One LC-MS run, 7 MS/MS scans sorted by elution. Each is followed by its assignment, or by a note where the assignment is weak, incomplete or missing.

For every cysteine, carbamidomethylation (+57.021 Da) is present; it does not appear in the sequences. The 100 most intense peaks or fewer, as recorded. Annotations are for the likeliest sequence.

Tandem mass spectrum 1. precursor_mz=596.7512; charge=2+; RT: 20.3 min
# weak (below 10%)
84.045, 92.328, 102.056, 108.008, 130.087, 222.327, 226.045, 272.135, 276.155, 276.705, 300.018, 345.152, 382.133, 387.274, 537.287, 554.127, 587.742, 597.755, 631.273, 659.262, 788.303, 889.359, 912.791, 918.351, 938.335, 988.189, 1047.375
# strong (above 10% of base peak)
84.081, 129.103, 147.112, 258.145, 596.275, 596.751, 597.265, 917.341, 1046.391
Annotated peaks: 84.045 (imm(E-H2O)) | 84.081 (imm(K-NH3)) | 102.056 (imm(E)) | 129.103 (y1-H2O) | 130.087 (y1-NH3) | 147.112 (y1) | 258.145 (y2-H2O) | 272.135 (b2) | 276.155 (y2) | 587.742 (parent-H2O++) | 596.751 (parent++) | 659.262 (b5) | 788.303 (b6) | 917.341 (b7) | 918.351 (b7 M+1) | 1046.391 (b8)
Leading candidate: RDEEEEEEK (prob. 85%)
Chemical formula: C46H73N13O24
Calculated mass: 1191.4891 Da
Bonds covered: 5 of 8
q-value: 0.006
Measured neutral mass: 1191.488 Da
Residues whose order the peaks leave open: R1-D2

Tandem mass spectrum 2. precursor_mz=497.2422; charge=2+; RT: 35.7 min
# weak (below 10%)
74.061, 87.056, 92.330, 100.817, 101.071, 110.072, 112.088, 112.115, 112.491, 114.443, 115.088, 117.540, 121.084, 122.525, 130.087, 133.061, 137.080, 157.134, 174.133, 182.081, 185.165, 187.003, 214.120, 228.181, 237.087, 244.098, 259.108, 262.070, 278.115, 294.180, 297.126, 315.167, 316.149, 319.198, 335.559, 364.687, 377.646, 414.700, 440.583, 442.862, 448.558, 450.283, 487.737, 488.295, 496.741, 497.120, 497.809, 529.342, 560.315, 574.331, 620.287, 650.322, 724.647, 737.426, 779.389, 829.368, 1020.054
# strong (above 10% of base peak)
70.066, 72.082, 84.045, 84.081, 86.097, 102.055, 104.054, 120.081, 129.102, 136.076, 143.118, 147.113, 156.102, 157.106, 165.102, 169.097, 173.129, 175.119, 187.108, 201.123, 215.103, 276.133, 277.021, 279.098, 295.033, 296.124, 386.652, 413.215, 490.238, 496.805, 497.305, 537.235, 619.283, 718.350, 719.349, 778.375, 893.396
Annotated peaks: 72.082 (imm(V)) | 84.045 (imm(E-H2O)) | 87.056 (imm(N)) | 101.071 (imm(Q)) | 102.055 (imm(E)) | 112.088 (imm(R-NH3)) | 120.081 (imm(F)) | 121.084 (imm(F) M+1) | 175.119 (y1) | 259.108 (b2-NH3) | 276.133 (b2) | 414.700 (y7-H2O++) | 490.238 (y4) | 619.283 (y5) | 620.287 (y5 M+1) | 718.350 (y6) | 719.349 (y6 M+1)
Leading candidate: FQVENSNR (prob. 65%)
Measured neutral mass: 992.470 Da

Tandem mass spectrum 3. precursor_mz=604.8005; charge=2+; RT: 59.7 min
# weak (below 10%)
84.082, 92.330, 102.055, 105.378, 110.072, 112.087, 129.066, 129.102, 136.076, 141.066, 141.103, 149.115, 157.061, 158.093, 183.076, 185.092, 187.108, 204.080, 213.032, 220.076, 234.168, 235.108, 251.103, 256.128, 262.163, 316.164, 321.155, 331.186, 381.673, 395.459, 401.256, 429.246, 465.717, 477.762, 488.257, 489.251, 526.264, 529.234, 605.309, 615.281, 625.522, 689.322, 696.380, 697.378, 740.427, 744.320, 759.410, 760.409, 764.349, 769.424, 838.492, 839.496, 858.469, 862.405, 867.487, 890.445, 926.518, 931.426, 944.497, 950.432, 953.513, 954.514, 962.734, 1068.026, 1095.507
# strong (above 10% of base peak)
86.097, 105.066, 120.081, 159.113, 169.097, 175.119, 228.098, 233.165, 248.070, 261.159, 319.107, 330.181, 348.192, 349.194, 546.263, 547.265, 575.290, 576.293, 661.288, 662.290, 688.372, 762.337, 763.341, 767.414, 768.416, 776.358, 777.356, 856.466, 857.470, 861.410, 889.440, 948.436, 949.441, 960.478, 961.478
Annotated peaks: no assignments
Leading candidate: not identified
Measured neutral mass: 1207.586 Da
Seems to contain ions of: SCAISYTSYR (2+), giving 175.119 (y1) | 248.070 (b2) | 319.107 (b3) | 526.264 (y4) | 689.322 (y5) | 776.358 (y6) | 889.440 (y7) | 960.478 (y8)

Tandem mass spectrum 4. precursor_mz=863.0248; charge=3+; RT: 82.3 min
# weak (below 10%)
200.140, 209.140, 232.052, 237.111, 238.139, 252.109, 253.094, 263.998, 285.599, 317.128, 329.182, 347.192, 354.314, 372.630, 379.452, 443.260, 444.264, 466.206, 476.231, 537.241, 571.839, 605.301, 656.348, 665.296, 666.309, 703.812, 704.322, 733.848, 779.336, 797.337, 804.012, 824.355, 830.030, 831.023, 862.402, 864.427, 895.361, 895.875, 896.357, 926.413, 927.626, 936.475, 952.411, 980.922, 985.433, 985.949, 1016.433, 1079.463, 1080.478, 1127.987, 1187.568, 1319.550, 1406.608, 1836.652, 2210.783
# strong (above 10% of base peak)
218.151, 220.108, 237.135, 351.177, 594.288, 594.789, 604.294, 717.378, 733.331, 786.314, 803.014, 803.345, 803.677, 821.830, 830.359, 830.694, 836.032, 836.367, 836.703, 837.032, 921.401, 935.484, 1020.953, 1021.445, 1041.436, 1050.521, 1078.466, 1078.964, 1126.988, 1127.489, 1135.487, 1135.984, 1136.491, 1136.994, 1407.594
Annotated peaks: no assignments
Leading candidate: no reliable match
Measured neutral mass: 2586.053 Da

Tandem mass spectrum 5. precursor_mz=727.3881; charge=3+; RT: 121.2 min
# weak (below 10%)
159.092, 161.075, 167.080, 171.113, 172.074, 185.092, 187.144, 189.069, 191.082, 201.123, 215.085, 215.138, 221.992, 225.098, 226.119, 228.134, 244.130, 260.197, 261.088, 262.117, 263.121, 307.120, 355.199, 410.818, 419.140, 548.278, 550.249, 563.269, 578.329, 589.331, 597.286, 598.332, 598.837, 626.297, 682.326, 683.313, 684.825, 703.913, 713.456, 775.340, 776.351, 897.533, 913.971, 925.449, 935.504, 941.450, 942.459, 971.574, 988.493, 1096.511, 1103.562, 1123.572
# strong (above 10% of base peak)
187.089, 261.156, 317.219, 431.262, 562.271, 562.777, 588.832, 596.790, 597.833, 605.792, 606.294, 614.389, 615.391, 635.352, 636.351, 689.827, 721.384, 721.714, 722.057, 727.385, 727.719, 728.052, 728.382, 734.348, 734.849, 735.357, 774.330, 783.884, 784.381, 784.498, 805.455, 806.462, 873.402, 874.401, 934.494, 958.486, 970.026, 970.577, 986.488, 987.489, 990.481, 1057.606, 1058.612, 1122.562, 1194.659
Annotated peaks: no assignments
Leading candidate: unidentified
Measured neutral mass: 2179.142 Da
Seems to contain ions of: GIGMGNLGPAGMGMEGIGFGINK (3+), giving 171.113 (b2) | 228.134 (b3) | 261.156 (y2) | 431.262 (y4) | 578.329 (y5) | 635.352 (y6) | 805.455 (y8) | 934.494 (y9) | 1122.562 (y11)

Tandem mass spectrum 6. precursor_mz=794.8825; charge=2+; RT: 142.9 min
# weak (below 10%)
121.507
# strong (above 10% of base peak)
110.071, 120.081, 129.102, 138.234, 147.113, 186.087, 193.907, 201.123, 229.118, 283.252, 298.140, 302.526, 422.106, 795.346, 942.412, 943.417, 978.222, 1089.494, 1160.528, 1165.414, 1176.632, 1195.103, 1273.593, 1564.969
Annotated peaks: 120.081 (imm(F)) | 201.123 (a2) | 229.118 (b2) | 298.140 (b3-H2O) | 942.412 (y8) | 943.417 (y8 M+1) | 1089.494 (y9) | 1160.528 (y10) | 1273.593 (y11)
Leading candidate: DISLAFFEAASMMR (prob. 90%)
Chemical formula: C70H109N17O21S2
Calculated mass: 1587.7425 Da
Bonds covered: 5 of 13
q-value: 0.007
Measured neutral mass: 1587.750 Da
Residues whose order the peaks leave open: D1-I2, F7-R14

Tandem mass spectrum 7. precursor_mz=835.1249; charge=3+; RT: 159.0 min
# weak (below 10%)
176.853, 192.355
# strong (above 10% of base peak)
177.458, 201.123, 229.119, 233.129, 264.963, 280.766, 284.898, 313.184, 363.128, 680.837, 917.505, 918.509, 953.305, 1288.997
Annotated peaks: 201.123 (a2) | 229.119 (b2) | 313.184 (y3-H2O) | 680.837 (b12++) | 917.505 (y8) | 918.509 (y8 M+1)
Leading candidate: DIASEFKEQLQALIPYVLNPSK (prob. 60%)
Measured neutral mass: 2502.353 Da

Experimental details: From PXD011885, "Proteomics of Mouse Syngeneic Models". The analysed material came from Mus musculus. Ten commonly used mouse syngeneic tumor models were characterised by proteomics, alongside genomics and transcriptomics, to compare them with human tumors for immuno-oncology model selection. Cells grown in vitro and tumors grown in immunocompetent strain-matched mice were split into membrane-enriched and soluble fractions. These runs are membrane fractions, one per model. Sample details: strain: LLCsr; tumor type: lung cancer; extract: membrane-enriched fraction. The peptides come from proteins digested with trypsin. The spectra come from Q Exactive, and fragmentation was by HCD.